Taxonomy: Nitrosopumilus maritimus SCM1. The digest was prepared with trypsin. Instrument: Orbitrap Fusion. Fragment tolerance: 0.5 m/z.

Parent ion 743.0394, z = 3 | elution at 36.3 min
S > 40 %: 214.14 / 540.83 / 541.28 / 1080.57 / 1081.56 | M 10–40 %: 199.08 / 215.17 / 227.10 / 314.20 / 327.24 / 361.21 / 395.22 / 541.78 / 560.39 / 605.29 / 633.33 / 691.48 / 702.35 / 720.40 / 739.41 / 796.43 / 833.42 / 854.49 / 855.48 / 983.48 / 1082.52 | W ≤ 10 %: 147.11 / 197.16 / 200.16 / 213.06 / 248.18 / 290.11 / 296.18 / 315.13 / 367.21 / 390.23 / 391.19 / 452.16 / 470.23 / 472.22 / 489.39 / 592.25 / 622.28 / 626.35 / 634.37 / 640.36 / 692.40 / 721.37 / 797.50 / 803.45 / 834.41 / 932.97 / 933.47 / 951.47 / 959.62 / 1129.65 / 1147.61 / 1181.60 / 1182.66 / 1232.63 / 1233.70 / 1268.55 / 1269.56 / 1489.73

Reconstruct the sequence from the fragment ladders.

The precursor's neutral mass is 2226.096 Da, given m/z 743.0394 and charge 3+.

y ladder (C-terminus first), start = water + proton (19.018):
y1 147.11: +128.09 = K/Q
y2 248.18: +101.07 = T
y3 361.21: +113.03 = L/I
y4 489.39: +128.18 = K/Q
y5 560.39: +71.00 = A
y6 691.48: +131.09 = M
y7 854.49: +163.01 = Y
y8 983.48: +128.99 = E
y9 1080.57: +97.09 = P
y10 1181.60: +101.03 = T
y11 1268.55: +86.95 = S
Whole peptide (MH+) minus the last y ion: 958.55 = an unread stretch

For the b series, read from the N-terminus and start from a proton (1.007):
b2 214.14: +213.13 = a gap, perhaps G + R, or N + V
b3 327.24: +113.10 = L/I
b 640.36: +313.12 = an unread stretch
b 739.41: +99.05 = V
b 796.43: +57.02 = G
b 959.62: +163.19 = Y
b 1147.61: +187.99 = a gap, perhaps G + M, or S + T

Putting the steps together: [213.13]L[313.12]VGYSTPEYMA(K/Q)LT(K/Q). This is not a full sequence. Mass does not tell L from I, so L stands for either.

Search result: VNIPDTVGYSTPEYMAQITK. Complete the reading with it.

VN weighs 213.111, for the gap of 213.13.
PDT weighs 313.127, for the gap of 313.12.
The whole peptide comes to 2226.088 Da, against 2226.096 measured.

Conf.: very strong
Fragment annotation: y1 = 147.11 | b2-NH3 = 197.16 | b2 = 214.14 | y2 = 248.18 | b3 = 327.24 | y3 = 361.21 | y4-NH3 = 472.22 | y4 = 489.39 | y9++ = 540.83 | y5 = 560.39 | b6-H2O = 622.28 | b6 = 640.36 | y6 = 691.48 | y6 isotope = 692.40 | b7 = 739.41 | b8 = 796.43 | b8 isotope = 797.50 | y7 = 854.49 | y7 isotope = 855.48 | b9 = 959.62 | y8 = 983.48 | y9 = 1080.57 | y9 isotope = 1081.56 | b11-H2O = 1129.65 | b11 = 1147.61 | y10 = 1181.60 | y11 = 1268.55 | y11 isotope = 1269.56